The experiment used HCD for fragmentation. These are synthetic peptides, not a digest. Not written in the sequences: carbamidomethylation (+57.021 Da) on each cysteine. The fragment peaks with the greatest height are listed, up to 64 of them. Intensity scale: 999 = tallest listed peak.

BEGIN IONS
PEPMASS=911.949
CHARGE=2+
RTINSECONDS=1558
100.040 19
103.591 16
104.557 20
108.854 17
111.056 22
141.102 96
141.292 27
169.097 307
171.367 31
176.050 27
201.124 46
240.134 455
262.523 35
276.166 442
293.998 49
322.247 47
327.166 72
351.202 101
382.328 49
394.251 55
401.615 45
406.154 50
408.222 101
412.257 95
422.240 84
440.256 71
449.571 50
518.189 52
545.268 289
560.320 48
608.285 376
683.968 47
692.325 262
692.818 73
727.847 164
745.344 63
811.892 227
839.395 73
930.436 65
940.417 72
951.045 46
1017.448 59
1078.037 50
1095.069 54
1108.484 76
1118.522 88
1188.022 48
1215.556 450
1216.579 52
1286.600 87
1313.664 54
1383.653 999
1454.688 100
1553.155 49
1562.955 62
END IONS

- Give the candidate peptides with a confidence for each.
  SLPAAPAPTSGQAEPGDTR
Match probability: 99%

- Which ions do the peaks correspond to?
  internal PA-CO = 141.102, internal PA = 169.097, b2 = 201.124, internal PAA = 240.134, y2 = 276.166, b4-H2O = 351.202, internal PAAPA = 408.222, a5 = 412.257, b5-H2O = 422.240, b5 = 440.256, y5 = 545.268, y12++ = 608.285, y14++ = 692.325, y15++ = 727.847, y7 = 745.344, y17++ = 811.892, y9 = 930.436, y10 = 1017.448, y11 = 1118.522, y12 = 1215.556, y13 = 1286.600, y14 = 1383.653, y15 = 1454.688

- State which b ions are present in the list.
  b2 and b5.

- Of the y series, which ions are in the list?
  y2, y5, y7, y9, y10, y11, y12, y13, y14, y15 and y17.

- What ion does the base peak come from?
  At m/z 1383.653: y14, corresponding to the last 14 residues (PAPTSGQAEPGDTR), charge 1+.